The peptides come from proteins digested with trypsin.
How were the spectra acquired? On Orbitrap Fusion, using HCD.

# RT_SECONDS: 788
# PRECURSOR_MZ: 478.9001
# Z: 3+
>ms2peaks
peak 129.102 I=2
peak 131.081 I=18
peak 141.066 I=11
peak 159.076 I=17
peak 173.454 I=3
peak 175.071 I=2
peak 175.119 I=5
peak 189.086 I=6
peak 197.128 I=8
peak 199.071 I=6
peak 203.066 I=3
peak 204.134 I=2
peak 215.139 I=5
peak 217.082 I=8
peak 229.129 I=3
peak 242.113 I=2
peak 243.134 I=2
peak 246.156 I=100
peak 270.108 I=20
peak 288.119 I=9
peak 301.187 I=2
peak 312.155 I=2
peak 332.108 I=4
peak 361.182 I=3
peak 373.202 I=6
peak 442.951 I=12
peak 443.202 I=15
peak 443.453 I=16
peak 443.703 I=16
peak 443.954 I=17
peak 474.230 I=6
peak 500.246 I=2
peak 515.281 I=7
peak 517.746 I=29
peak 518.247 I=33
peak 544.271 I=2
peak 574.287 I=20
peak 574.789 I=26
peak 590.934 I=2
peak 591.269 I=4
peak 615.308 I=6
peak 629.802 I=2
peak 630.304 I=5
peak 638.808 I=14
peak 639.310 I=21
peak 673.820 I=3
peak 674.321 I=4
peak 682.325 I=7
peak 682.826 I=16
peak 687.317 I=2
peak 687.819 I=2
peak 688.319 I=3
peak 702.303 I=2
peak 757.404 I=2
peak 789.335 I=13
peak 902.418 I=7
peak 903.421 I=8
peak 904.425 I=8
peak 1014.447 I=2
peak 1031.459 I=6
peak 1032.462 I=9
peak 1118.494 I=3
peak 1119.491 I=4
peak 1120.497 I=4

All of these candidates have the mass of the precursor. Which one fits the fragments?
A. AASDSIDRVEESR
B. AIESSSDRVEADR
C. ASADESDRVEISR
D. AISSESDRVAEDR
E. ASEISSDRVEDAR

E, i.e. ASEISSDRVEDAR. Compare the matched b and y ions: 2 for A, 6 for B, 4 for C, 4 for D and 11 for E.

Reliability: 99%
Marked peaks: 131.08 -> a2 | 141.07 -> b2-18 | 159.08 -> b2 | 175.07 -> internal SS | 175.12 -> y1 | 189.09 -> internal SE-28 | 199.07 -> internal SE-18 | 203.07 -> internal SD | 215.14 -> internal EI-28 | 217.08 -> internal SE | 229.13 -> y2-17 | 243.13 -> internal EI | 246.16 -> y2 | 270.11 -> b3-18 | 288.12 -> b3 | 361.18 -> y3 | 373.20 -> y6^2+ | 474.23 -> y8^2+ | 500.25 -> internal DRVE | 517.75 -> y9^2+ | 518.25 -> y9^2+ isotope | 574.29 -> y10^2+ | 574.79 -> y10^2+ isotope | 629.80 -> y11-18^2+ | 638.81 -> y11^2+ | 639.31 -> y11^2+ isotope | 682.33 -> y12^2+